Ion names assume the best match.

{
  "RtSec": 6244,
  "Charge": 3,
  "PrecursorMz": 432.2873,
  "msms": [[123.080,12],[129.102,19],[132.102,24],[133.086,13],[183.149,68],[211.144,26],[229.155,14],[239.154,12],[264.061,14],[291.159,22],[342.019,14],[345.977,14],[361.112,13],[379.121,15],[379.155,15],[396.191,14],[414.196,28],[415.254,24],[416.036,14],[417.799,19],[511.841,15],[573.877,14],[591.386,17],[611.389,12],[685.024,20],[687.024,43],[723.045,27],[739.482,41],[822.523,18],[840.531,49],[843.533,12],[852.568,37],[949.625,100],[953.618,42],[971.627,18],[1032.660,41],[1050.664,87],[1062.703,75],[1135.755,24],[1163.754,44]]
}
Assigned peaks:
m/z 1062.703: b9
m/z 183.149: a2
m/z 1163.754: b10
m/z 953.618: y8-H2O
m/z 211.144: b2
m/z 1135.755: a10
m/z 132.102: y1
m/z 417.799: b7²⁺
m/z 971.627: y8
m/z 591.386: y10²⁺
m/z 843.533: y7
Peptide: LPIKLRLIDTL - almost certain
Modified residues: none
Elemental formula: C61H111N15O15
Error: +1.3 ppm
Matched intensity: 33%
Bond coverage: 7 of 10
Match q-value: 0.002
From protein: 26S proteasome non-ATPase regulatory subunit 12 (PSMD12, O00232)
Position in protein: 118-128
Precursor neutral mass: 1293.840 Da
Order taken from the database: L5-L7, I8-D9

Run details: This one is from Homo sapiens. Sample details: material: primary tumor tissue (rectum); clinical group: rectum adenocarcinoma; extract: HLA class I peptides (W6/32 immunoprecipitation). The samples were not digested with a protease. Tandem mass spectra were obtained on Orbitrap Ascend.